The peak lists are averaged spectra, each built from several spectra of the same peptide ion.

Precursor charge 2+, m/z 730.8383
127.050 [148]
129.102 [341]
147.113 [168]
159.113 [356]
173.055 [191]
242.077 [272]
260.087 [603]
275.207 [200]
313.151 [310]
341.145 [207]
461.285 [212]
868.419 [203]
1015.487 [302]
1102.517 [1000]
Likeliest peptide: GDSVSFDEYWKK - 0.99
PTMs: none; Intensity explained: 82%; Backbone bonds with an ion: 8 of 11; Protein: Methionine--tRNA ligase (metG, P00959); Taxon: Escherichia coli; Residues whose order the peaks leave open: G1-D2, D7-Y9
Peak identities: y_1-H2O 129.102, y_1 147.113, b_2 173.055, b_3-H2O 242.077, b_3 260.087, y_2 275.207, b_4-H2O 341.145, y_3 461.285, y_6 868.419, y_7 1015.487, y_8 1102.517

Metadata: Organism of origin: Escherichia coli. Ion dissociation was performed by HCD.